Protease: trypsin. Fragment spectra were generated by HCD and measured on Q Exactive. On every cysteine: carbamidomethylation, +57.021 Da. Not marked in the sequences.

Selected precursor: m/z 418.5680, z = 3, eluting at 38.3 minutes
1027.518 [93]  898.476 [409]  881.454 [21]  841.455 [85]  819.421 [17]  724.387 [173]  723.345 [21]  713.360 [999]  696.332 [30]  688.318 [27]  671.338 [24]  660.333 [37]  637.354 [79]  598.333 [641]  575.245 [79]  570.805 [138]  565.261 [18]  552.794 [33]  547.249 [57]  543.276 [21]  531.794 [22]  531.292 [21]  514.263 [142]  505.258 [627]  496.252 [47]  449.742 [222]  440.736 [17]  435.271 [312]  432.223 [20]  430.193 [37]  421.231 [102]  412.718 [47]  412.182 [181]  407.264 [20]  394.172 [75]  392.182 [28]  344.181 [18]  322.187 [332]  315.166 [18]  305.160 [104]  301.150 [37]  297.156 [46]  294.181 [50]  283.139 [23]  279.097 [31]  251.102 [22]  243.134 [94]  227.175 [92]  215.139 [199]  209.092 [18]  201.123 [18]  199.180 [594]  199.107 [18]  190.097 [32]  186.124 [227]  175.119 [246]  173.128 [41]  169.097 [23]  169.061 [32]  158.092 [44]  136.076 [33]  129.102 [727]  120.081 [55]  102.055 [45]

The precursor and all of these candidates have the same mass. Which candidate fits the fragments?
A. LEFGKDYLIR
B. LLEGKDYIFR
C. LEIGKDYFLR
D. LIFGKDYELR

B; LLEGKDYIFR. Matches (b and y ions) = 3 for A, 14 for B, 11 for C and 6 for D.

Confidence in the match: confident, 99%
Assignments:
ion	m/z
imm(E)	102.055
imm(F)	120.081
imm(Y)	136.076
y1-NH3+	158.092
y1+	175.119
GK internal	186.124
a2+	199.180
LE-CO internal	215.139
b2+	227.175
LE internal	243.134
DY-CO internal	251.102
DY internal	279.097
EGK-H2O internal	297.156
GKD internal	301.150
y2-NH3+	305.160
EGK internal	315.166
y2+	322.187
DYI internal	392.182
y6-NH3++	412.718
y6++	421.231
EGKD internal	430.193
y3+	435.271
y7-H2O++	440.736
y7++	449.742
y8-H2O++	505.258
y8++	514.263
b9-H2O++	531.292
b9-H2O++ isotope	531.794
y9++	570.805
y4+	598.333
y5-NH3+	696.332
y5+	713.360
b7+	819.421
y6+	841.455
y7-NH3+	881.454
y7+	898.476
y8+	1027.518